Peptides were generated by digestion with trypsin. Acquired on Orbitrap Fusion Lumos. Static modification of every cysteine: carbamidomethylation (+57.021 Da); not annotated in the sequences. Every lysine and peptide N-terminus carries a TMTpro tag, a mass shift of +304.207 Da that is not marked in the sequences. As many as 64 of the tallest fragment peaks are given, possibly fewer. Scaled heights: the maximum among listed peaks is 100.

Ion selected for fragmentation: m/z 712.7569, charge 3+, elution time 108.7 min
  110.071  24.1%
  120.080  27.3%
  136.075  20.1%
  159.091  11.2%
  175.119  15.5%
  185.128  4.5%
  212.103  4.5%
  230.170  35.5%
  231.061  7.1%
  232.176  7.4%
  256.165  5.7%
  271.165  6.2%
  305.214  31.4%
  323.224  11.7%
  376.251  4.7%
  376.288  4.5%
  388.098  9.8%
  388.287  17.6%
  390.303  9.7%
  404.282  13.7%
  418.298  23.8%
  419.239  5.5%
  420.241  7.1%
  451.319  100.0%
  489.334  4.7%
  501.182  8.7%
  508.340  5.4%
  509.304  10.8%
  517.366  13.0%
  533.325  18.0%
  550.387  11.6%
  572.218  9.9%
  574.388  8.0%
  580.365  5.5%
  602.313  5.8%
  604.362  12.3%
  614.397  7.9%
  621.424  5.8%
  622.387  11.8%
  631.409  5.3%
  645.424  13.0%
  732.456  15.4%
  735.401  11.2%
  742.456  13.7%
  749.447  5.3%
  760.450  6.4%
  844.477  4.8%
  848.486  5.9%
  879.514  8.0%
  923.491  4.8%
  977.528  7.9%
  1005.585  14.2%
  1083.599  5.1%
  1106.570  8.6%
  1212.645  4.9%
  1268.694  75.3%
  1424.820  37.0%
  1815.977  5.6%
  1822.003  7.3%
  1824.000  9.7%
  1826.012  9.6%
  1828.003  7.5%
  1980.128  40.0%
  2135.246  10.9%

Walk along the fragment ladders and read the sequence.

Converting the precursor at m/z 712.7569 (3+) to neutral mass gives 2135.249 Da.

b series, read from the N-terminus, starting from a proton (1.007):
b1 418.298: +417.291 = L/I with the terminal +304.21
b2 533.325: +115.027 = D
b3 604.362: +71.037 = A
b4 735.401: +131.039 = M
b5 848.486: +113.085 = L/I
b6 977.528: +129.042 = E
b7 1106.570: +129.042 = E
The last b ion falls 1011.68 short of MH+ minus water, which corresponds to unidentified residues

These singly charged ions give only part of the sequence: LDAMLEE<1011.68>. L stands for leucine or isoleucine, which have the same mass.

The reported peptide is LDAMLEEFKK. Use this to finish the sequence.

The gap of 1011.68 is FK[TMTpro]K[TMTpro], calculated 1011.673.
Its calculated mass is 2135.248 Da, and the precursor gives 2135.249.

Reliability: 99%
Interpreted peaks: 120.080 imm F; 305.214 cleaved tag; 390.303 a1; 418.298 b1; 451.319 y1; 533.325 b2; 580.365 y4++; 604.362 b3; 735.401 b4; 848.486 b5; 977.528 b6; 1106.570 b7